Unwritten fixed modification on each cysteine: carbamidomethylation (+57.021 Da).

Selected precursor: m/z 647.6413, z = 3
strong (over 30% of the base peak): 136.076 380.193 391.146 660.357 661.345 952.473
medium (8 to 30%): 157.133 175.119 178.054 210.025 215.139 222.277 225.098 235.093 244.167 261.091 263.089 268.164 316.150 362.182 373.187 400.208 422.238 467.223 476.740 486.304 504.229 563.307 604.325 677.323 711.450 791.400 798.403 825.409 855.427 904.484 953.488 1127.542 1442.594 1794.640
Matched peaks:
175.119  y1+ +R
604.325  y5+
661.345  y6+ +G
798.403  y7+ +H
855.427  y8+ +G
952.473  y9+ +P
476.740  y9++
380.193  b3+ +EIH
467.223  b4+ +S
362.182  b3-H2O+
677.323  b6-H2O+
215.139  a2+
225.098  int. HS
261.091  int. EM
316.150  int. SVE
373.187  int. VIC
136.076  Imm-Y
Sequences that fit:
1. EIHSVEMYPGHGGVICR (0.50)
2. ELHSVEMYPGHGGVICR (0.50)
Observed mass: 1939.902 Da

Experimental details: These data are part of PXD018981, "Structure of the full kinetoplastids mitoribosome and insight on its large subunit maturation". Species listed for the study: Leishmania tarentolae and Trypanosoma cruzi cruzi. Proteolysis was carried out with trypsin. Acquisition instrument: Q Exactive.